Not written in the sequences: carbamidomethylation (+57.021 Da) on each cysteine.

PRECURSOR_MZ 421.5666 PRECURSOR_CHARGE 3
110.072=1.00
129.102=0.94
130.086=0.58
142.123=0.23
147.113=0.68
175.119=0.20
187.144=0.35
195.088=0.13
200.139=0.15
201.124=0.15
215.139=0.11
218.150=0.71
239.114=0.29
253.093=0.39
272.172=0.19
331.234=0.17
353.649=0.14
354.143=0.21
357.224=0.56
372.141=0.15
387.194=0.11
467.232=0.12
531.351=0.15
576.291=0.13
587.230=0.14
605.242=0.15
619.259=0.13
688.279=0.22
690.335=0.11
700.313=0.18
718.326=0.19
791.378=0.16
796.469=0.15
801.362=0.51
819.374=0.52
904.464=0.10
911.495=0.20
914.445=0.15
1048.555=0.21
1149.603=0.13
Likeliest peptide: ITHDHQSLIAK
P(correct): 0.99
Competing matches: -
Modified residues: none
Formula: C55H91N17O17
Precursor error: +0.1 ppm
Matched intensity: 71%
Backbone bonds with an ion: 9 of 10
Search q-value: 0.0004
Order not shown by the fragments: H5-Q6
Matched peaks:
immonium H	110.072
y1-H2O	129.102
y1-NH3	130.086
y1	147.113
a2	187.144
y2-H2O	200.139
y2-NH3	201.124
b2	215.139
y2	218.150
int TH	239.114
int HD	253.093
y3	331.234
int THD	354.143
y5	531.351
a7	791.378
y7	796.469
b7-H2O	801.362
b7	819.374
y8	911.495
b8-H2O	914.445
y9	1048.555
y10	1149.603

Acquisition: The study's record names Spodoptera frugiperda and Trichoplusia ni. Sample conditions: strain: Sf21; material: cells; extract: tryptic peptides, high pH reversed-phase prefractionated; method: MaxQuant Andromeda peak list, HCD FTMS. Proteins were proteolysed with trypsin. The software merged each recognised isotope cluster into one peak at charge 1.